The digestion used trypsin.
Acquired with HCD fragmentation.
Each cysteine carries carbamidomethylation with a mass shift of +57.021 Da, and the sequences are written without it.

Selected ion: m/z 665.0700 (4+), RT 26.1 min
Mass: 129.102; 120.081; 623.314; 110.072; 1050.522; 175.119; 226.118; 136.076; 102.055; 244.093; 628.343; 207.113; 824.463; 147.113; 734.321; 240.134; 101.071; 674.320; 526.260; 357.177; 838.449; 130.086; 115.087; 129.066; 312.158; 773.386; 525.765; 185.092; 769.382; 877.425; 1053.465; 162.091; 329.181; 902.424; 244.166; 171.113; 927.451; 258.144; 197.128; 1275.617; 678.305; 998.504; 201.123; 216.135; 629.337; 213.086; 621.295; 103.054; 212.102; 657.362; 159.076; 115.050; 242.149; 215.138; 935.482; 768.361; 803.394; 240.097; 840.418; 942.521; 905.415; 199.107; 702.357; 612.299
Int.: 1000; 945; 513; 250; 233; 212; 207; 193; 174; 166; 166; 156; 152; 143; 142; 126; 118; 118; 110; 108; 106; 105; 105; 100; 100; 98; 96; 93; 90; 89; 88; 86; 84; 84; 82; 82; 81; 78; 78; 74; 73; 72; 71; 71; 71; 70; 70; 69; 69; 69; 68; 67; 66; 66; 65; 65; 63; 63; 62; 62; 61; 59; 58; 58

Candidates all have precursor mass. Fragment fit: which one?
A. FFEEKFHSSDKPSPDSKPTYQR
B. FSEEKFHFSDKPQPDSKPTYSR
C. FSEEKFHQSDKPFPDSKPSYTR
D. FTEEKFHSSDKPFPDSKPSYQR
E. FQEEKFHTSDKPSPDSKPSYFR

FSEEKFHFSDKPQPDSKPTYSR, option B. The b and y ions that match come to 4 for A, 13 for B, 11 for C, 1 for D and 1 for E.

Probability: 99%
Fragment annotation: 120.081 Imm-F, 623.314 y5, 110.072 Imm-H, 1050.522 y9, 175.119 y1, 136.076 Imm-Y, 102.055 Imm-E, 207.113 a2, 101.071 Imm-Q, 526.260 y4, 838.449 y7, 312.158 y5 2+, 525.765 y9 2+, 877.425 a7, 1275.617 y11, 621.295 b5, 768.361 b6, 803.394 y14 2+, 905.415 b7, 702.357 y12 2+